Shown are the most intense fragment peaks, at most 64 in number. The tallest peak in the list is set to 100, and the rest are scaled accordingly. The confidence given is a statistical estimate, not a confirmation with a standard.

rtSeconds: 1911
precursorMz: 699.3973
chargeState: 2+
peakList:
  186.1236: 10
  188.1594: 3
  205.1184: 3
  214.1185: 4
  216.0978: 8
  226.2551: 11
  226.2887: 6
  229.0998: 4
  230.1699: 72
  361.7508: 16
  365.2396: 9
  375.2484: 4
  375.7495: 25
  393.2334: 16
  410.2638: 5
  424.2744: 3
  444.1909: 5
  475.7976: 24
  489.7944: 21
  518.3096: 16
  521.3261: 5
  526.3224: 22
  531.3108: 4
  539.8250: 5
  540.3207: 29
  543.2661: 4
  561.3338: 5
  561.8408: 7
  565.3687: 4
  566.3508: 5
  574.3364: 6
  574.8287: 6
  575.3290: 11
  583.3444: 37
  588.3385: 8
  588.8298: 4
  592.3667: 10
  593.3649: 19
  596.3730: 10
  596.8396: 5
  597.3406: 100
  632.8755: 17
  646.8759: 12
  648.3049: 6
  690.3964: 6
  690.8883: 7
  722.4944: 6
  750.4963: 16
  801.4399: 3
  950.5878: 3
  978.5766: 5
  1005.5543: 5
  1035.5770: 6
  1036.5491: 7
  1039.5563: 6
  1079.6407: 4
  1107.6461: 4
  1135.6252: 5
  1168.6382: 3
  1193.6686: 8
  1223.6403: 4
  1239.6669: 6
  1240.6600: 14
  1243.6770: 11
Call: (tmt)-YK(tmt)PMTNVS (99%)
Formula: C57[13C]8H106N12[15N]2O17S
Theoretical neutral mass: 1396.7790 Da
Share of listed intensity explained: 48%
Cleavages seen: 6 of 7
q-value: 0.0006
Protein: Negative elongation factor A (NELFA, Q9H3P2)
Neutral mass: 1396.780 Da
Residues whose order the peaks leave open: P3-M4
What each peak is: 597.3406 (b6²⁺), 230.1699 (tag ion), 540.3207 (b5²⁺), 489.7944 (b4²⁺), 393.2334 (b1), 750.4963 (b2), 646.8759 (b7²⁺), 365.2396 (a1), 1193.6686 (b6), 588.3385 (b6-H2O²⁺), 690.8883 (p-NH3²⁺), 722.4944 (a2), 690.3964 (p-H2O²⁺), 648.3049 (y6), 444.1909 (int(PMTN)), 1005.5543 (y7), 978.5766 (b4), 531.3108 (b5-H2O²⁺), 1079.6407 (b5), 588.8298 (b6-NH3²⁺), 950.5878 (a4), 205.1184 (y2)

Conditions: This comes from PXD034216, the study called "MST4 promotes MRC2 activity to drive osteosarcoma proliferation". The sample under study is from Homo sapiens. Cleaved with trypsin. The spectra come from Orbitrap Fusion, and fragmentation was by HCD.